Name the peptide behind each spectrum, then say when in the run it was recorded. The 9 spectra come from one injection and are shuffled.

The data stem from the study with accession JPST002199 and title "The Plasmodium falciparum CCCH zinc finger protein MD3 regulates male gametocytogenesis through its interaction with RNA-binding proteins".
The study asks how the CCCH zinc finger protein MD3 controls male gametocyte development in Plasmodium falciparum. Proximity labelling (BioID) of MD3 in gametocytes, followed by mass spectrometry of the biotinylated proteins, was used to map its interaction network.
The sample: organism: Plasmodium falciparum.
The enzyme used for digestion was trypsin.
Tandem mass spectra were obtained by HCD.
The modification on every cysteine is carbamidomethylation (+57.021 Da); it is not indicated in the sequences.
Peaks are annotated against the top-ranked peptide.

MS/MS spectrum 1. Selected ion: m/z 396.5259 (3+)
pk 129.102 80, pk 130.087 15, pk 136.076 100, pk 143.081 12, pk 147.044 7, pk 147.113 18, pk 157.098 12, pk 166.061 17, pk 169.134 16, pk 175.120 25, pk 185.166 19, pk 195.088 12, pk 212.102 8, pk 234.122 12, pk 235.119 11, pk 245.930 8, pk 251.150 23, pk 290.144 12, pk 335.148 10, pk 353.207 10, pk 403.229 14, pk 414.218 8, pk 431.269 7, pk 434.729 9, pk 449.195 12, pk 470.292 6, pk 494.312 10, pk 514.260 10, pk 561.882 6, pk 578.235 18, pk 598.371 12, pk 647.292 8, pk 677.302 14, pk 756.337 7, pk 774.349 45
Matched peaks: 175.120 -> y1, 335.148 -> y2, 449.195 -> y3, 578.235 -> y4, 677.302 -> y5, 774.349 -> y6, 414.218 -> b3, 756.337 -> y6-H2O, 136.076 -> immonium Y
Potential peptides:
#1 YIHPVENCR 99%
Eluted at 16.2 min

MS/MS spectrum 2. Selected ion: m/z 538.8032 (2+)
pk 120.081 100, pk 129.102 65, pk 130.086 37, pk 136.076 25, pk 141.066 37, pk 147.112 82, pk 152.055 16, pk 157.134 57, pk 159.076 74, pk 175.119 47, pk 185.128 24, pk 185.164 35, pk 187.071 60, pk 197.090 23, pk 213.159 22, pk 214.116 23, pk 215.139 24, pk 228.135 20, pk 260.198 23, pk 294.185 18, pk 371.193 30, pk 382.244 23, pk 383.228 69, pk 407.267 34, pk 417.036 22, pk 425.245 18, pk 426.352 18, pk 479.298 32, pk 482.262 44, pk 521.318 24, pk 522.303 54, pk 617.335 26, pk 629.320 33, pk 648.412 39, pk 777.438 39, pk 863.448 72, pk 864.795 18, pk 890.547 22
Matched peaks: 147.112 -> y1, 260.198 -> y2, 407.267 -> y3, 648.412 -> y5, 777.438 -> y6, 890.547 -> y7, 187.071 -> b2, 129.102 -> y1-H2O, 130.086 -> y1-NH3, 159.076 -> a2, 371.193 -> internal LEQ, 120.081 -> immonium F
Potential peptides:
#1 GELEQIFIK 99%
Eluted at 35.0 min

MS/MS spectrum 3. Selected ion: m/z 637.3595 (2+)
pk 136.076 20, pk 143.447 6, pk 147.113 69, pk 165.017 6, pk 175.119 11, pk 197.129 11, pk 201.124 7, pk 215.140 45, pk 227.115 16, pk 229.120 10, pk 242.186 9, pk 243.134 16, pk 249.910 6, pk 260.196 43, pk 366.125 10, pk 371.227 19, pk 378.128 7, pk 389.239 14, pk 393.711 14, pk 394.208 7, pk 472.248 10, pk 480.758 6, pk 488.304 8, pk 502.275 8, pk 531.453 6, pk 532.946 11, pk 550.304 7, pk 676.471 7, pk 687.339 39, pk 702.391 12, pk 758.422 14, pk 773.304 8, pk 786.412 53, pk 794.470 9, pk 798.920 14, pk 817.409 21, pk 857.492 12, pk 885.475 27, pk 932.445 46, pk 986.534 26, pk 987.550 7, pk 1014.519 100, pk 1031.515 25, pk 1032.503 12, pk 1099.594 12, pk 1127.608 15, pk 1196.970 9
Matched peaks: 147.113 -> y1, 260.196 -> y2, 389.239 -> y3, 488.304 -> y4, 472.248 -> b4, 687.339 -> b6, 786.412 -> b7, 393.711 -> b7²⁺, 885.475 -> b8, 1014.519 -> b9, 1127.608 -> b10, 242.186 -> y2-H2O, 371.227 -> y3-H2O, 227.115 -> b2-NH3, 201.124 -> internal ID-CO, 215.140 -> internal EL-CO, 229.120 -> internal ID, 243.134 -> internal EL
Potential peptides:
#1 SRIDTNVVELK 99%
Eluted at 25.3 min

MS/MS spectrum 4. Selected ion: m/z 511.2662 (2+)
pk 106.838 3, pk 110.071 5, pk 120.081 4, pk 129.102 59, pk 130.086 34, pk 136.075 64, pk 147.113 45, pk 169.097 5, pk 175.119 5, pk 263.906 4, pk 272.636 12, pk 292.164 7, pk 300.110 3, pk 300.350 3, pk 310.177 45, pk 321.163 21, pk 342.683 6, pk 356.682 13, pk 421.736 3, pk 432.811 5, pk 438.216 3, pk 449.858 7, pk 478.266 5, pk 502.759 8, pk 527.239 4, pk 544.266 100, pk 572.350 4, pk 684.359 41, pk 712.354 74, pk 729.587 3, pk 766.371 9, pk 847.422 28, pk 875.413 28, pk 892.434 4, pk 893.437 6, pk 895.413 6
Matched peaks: 147.113 -> y1, 310.177 -> y2, 478.266 -> y4, 544.266 -> b4, 272.636 -> b4²⁺, 321.163 -> b5²⁺, 712.354 -> b6, 356.682 -> b6²⁺, 875.413 -> b7, 438.216 -> b7²⁺, 129.102 -> y1-H2O, 130.086 -> y1-NH3, 292.164 -> y2-H2O, 300.110 -> b2-NH3, 527.239 -> b4-NH3, 684.359 -> a6, 847.422 -> a7, 169.097 -> internal PA, 136.075 -> immonium Y
Potential peptides:
#1 CRLNPAYK 85%
Eluted at 16.0 min

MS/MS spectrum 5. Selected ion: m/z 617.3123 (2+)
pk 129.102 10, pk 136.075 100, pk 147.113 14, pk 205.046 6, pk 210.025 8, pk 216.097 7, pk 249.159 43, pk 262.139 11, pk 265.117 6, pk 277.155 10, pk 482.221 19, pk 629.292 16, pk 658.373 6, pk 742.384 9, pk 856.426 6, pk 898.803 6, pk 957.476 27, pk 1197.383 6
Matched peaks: 147.113 -> y1, 262.139 -> y2, 482.221 -> y4, 629.292 -> y5, 742.384 -> y6, 856.426 -> y7, 957.476 -> y8, 277.155 -> b2, 129.102 -> y1-H2O, 249.159 -> a2, 216.097 -> internal TN, 136.075 -> immonium Y
Potential peptides:
#1 YLTNLFGYDK 99%
Eluted at 36.1 min

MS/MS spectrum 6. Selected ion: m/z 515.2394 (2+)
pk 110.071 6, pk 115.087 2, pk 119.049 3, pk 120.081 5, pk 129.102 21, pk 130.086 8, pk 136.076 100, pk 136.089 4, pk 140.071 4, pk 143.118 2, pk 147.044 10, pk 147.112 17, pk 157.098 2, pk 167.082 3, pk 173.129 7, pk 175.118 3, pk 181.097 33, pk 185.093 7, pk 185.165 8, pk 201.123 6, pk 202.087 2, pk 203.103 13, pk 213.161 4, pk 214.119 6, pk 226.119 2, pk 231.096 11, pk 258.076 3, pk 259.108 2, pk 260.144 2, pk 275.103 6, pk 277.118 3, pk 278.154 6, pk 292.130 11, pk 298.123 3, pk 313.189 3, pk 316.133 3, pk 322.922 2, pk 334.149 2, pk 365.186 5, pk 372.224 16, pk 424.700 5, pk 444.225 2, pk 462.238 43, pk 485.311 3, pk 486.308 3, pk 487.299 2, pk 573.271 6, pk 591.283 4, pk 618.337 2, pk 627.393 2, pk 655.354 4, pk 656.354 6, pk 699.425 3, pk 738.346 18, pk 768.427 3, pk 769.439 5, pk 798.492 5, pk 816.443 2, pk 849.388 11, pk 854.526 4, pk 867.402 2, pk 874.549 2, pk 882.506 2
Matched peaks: 147.112 -> y1, 278.154 -> y2, 365.186 -> y3, 462.238 -> y4, 591.283 -> y5, 738.346 -> y6, 292.130 -> b2, 129.102 -> y1-H2O, 130.086 -> y1-NH3, 260.144 -> y2-H2O, 444.225 -> y4-H2O, 573.271 -> y5-H2O, 849.388 -> y7-NH3, 424.700 -> y7-H2O²⁺, 275.103 -> b2-NH3, 157.098 -> internal PS-CO, 167.082 -> internal PS-H2O, 185.093 -> internal PS, 259.108 -> internal FE-H2O, 277.118 -> internal FE, 298.123 -> internal PSM-H2O, 316.133 -> internal PSM, 120.081 -> immonium F, 136.076 -> immonium Y
Potential peptides:
#1 YQFEPSMK 99%
Eluted at 25.1 min

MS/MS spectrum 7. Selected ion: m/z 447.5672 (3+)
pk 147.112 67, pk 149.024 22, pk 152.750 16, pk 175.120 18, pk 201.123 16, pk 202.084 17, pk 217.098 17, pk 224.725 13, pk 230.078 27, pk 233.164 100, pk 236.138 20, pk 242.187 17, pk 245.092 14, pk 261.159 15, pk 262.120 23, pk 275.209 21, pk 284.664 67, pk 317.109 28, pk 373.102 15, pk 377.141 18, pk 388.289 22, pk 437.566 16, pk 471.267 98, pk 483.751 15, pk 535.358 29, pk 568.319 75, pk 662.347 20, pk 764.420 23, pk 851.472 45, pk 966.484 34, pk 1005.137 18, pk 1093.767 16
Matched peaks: 147.112 -> y1, 275.209 -> y2, 388.289 -> y3, 535.358 -> y4, 764.420 -> y6, 851.472 -> y7, 966.484 -> y8, 483.751 -> y8²⁺, 261.159 -> b2, 233.164 -> a2, 317.109 -> internal NDS, 377.141 -> internal FND
Potential peptides:
#1 LFNDSNDFLKK 99%
Eluted at 28.2 min

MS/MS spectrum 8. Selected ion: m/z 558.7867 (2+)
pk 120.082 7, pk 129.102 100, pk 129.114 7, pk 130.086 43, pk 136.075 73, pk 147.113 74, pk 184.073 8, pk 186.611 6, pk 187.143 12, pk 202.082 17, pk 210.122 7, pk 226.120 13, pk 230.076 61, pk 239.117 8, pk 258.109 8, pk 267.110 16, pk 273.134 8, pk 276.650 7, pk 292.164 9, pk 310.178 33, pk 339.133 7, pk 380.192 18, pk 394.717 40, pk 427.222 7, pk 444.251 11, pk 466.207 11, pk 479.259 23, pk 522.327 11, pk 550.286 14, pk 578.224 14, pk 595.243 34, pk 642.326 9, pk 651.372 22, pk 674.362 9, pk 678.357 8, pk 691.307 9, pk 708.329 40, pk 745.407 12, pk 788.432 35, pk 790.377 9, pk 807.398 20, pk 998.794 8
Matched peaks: 147.113 -> y1, 310.178 -> y2, 522.327 -> y4, 651.372 -> y5, 788.432 -> y6, 394.717 -> y6²⁺, 444.251 -> y7²⁺, 230.076 -> b2, 466.207 -> b4, 595.243 -> b5, 708.329 -> b6, 807.398 -> b7, 129.102 -> y1-H2O, 130.086 -> y1-NH3, 292.164 -> y2-H2O, 578.224 -> b5-NH3, 691.307 -> b6-NH3, 790.377 -> b7-NH3, 202.082 -> a2, 267.110 -> internal HE, 380.192 -> internal HEI, 479.259 -> internal VHEI, 136.075 -> immonium Y
Potential peptides:
#1 NDVHEIVYK 99%
Eluted at 19.4 min

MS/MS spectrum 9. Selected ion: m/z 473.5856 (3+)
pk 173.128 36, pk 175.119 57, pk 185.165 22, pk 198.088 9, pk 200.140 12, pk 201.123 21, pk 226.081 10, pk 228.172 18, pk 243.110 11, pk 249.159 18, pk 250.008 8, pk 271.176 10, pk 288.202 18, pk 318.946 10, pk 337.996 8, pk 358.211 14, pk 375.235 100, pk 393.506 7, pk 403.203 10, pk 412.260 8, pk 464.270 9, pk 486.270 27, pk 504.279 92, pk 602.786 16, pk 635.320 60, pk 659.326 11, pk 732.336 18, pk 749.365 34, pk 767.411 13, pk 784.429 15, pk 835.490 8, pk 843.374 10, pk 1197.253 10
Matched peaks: 175.119 -> y1, 288.202 -> y2, 375.235 -> y3, 504.279 -> y4, 635.320 -> y5, 749.365 -> y6, 228.172 -> b2, 784.429 -> b7, 271.176 -> y2-NH3, 358.211 -> y3-NH3, 486.270 -> y4-H2O, 732.336 -> y6-NH3, 767.411 -> b7-NH3, 173.128 -> internal SL-CO, 201.123 -> internal SL, 243.110 -> internal NQ
Potential peptides:
#1 VKSLNQNMESLR 99%
Eluted at 21.7 min